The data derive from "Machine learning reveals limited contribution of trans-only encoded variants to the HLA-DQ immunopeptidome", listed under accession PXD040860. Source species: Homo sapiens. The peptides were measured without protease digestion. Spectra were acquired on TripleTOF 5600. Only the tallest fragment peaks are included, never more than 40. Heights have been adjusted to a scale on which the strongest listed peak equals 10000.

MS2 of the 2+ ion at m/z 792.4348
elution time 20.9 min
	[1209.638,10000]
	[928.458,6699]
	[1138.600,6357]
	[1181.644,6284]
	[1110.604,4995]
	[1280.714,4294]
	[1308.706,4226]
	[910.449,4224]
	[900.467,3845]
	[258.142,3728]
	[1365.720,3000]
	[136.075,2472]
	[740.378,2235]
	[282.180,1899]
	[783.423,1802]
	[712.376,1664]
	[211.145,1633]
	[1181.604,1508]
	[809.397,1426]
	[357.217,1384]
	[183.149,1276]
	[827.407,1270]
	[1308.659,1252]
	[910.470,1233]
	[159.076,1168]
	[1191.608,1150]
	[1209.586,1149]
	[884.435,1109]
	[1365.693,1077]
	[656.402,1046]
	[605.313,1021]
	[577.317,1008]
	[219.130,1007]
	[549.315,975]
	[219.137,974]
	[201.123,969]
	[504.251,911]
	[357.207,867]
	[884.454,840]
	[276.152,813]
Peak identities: 136.075 imm Y | 159.076 internal GT | 183.149 internal PI-CO | 201.123 y(2)-H2O | 211.145 internal PI | 219.137 y(2) | 258.142 y(3)-H2O | 276.152 y(3) | 282.180 internal PIA | 357.217 y(4)-H2O | 504.251 b(9)-H2O++ | 549.315 a(5) | 577.317 b(5) | 605.313 b(11)++ | 656.402 y(7) | 712.376 a(6) | 740.378 b(6) | 783.423 precursor-H2O++ | 809.397 b(7)-H2O | 827.407 b(7) | 900.467 a(8) | 910.449 b(8)-H2O | 928.458 b(8) | 1110.604 a(10) | 1138.600 b(10) | 1181.644 a(11) | 1191.608 b(11)-H2O | 1209.638 b(11) | 1280.714 a(12) | 1308.706 b(12) | 1365.720 b(13)
Candidates:
1. GRISYYSTPIAVGTV [0.99]
Mods: none | Elemental formula: C72H114N18O22 | Precursor error: +12.3 ppm | Share of listed intensity explained: 89% | Backbone bonds with an ion: 8 of 14 | Taxon: Homo sapiens | Precursor neutral mass: 1582.855 Da | Order not fixed by the main ion series: G1-Y5, P9-I10, T14-V15